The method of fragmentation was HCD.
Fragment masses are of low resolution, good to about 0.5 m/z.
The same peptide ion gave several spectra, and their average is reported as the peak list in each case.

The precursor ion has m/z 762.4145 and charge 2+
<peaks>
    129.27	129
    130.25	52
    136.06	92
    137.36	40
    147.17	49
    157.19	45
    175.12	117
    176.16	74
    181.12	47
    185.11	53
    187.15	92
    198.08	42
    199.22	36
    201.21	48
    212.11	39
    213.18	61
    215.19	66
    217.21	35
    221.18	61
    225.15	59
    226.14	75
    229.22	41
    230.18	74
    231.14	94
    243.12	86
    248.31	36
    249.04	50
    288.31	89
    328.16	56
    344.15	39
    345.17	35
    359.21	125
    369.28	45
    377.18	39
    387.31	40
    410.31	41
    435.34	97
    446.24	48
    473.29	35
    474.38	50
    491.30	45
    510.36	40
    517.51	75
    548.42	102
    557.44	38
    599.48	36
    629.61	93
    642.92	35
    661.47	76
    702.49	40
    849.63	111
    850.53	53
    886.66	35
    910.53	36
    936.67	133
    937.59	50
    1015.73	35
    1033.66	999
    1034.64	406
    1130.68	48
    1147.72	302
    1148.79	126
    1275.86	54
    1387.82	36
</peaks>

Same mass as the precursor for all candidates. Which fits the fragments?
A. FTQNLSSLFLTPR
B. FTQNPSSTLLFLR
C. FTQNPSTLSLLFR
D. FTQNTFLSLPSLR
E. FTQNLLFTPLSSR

B, peptide FTQNPSSTLLFLR. The counts of b and y ions that match are 8 for A, 14 for B, 12 for C, 9 for D and 8 for E.

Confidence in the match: very high
Marked peaks: 157.19 is y1-H2O+, 175.12 is y1+, 221.18 is a2+, 231.14 is b2-H2O+, 249.04 is b2+, 288.31 is y2+, 359.21 is b3-H2O+, 377.18 is b3+, 435.34 is y3+, 473.29 is b4-H2O+, 474.38 is b4-NH3+, 491.30 is b4+, 517.51 is y9++, 548.42 is y4+, 629.61 is y11-H2O++, 661.47 is y5+, 849.63 is y7+, 850.53 is y7+ iso1, 936.67 is y8+, 937.59 is y8+ iso1, 1015.73 is y9-H2O+, 1033.66 is y9+, 1034.64 is y9+ iso1, 1130.68 is y10-NH3+, 1147.72 is y10+, 1148.79 is y10+ iso1, 1275.86 is y11+